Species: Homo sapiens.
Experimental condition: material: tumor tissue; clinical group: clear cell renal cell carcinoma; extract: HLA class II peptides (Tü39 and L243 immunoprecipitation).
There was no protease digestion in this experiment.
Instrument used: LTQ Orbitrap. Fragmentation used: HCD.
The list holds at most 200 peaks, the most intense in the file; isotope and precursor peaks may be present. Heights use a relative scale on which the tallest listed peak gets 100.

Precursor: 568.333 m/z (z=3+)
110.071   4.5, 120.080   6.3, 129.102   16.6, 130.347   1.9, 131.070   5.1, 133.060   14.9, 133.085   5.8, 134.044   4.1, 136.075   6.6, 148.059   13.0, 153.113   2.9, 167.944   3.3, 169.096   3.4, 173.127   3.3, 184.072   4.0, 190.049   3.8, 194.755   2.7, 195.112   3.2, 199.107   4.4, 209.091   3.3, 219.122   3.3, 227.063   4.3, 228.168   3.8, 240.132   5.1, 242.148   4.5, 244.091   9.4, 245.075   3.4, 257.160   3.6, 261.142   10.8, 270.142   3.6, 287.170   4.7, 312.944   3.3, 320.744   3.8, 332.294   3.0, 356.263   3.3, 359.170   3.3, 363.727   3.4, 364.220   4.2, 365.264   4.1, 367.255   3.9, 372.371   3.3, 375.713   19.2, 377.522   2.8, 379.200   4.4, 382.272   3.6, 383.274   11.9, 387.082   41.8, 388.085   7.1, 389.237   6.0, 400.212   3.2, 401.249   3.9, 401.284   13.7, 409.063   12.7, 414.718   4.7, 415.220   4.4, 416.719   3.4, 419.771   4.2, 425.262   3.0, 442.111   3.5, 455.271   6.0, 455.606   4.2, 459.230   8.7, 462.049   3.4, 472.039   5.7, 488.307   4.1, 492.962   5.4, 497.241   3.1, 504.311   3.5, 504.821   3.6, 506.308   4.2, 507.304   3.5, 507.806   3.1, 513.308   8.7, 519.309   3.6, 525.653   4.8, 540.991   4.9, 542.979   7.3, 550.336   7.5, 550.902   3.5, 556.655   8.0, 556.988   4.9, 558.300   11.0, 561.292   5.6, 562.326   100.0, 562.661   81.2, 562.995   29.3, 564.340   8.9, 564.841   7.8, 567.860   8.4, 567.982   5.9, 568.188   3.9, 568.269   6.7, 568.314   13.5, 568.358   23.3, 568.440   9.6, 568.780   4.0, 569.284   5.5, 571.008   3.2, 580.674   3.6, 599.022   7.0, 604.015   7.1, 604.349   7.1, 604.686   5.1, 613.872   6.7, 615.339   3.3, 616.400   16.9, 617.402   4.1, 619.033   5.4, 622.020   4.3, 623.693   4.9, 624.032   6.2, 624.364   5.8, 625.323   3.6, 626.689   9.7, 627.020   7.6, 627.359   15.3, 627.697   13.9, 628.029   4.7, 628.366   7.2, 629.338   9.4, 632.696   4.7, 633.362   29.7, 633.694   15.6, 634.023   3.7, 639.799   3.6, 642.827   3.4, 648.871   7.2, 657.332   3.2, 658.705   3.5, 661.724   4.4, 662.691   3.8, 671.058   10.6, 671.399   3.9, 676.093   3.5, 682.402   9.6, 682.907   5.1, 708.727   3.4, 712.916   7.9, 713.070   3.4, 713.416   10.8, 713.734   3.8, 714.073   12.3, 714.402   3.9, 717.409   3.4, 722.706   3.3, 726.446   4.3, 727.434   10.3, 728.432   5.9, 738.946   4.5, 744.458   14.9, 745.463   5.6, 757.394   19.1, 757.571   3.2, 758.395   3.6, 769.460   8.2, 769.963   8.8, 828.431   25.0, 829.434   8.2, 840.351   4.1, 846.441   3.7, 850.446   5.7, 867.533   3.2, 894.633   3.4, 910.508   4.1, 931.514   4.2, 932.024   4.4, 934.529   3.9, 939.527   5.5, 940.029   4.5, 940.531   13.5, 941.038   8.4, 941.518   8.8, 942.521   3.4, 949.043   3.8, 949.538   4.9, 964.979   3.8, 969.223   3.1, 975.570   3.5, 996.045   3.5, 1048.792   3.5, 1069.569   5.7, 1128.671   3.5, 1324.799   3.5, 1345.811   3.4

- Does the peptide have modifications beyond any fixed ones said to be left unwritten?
  No modifications to list.

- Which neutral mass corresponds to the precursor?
  1701.977 Da, which is the difference m/z − 1.00728 multiplied by 3.

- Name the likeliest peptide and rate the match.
  EPLHVAQALQKVKIE (99%)

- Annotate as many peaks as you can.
  110.071 [immonium H], 148.059 [y1+], 199.107 [a2+], 209.091 [b2-H2O+], 228.168 [int(KV)], 242.148 [int(LQ)], 257.160 [int(QK)], 261.142 [y2+], 356.263 [int(KVK)], 363.727 [y6-H2O++], 364.220 [y6-NH3++], 379.200 [b7-H2O++], 389.237 [y3+], 414.718 [b8-H2O++], 415.220 [b8-H2O++ isotope], 455.271 [y12+++], 455.606 [y12+++ isotope], 459.230 [b4-H2O+], 488.307 [y4+], 492.962 [y13+++], 558.300 [b5-H2O+], 562.326 [p-H2O+++], 562.661 [p-H2O+++ isotope], 562.995 [p-H2O+++ 2nd isotope], 564.340 [y10++], 564.841 [y10++ isotope], 613.872 [y11++], 616.400 [y5+], 617.402 [y5+ isotope], 629.338 [b6-H2O+], 648.871 [b12-H2O++], 682.402 [y12++], 682.907 [y12++ isotope], 712.916 [b13-H2O++], 713.416 [b13-NH3++], 726.446 [y6-H2O+], 727.434 [y6-NH3+], 728.432 [y6-NH3+ isotope], 738.946 [y13++], 744.458 [y6+], 745.463 [y6+ isotope], 757.394 [b7-H2O+], 758.395 [b7-H2O+ isotope], 769.460 [b14-H2O++], 769.963 [b14-H2O++ isotope], 828.431 [b8-H2O+], 829.434 [b8-H2O+ isotope], 846.441 [b8+], 941.518 [b9-H2O+], 942.521 [b9-H2O+ isotope], 1069.569 [b10-H2O+]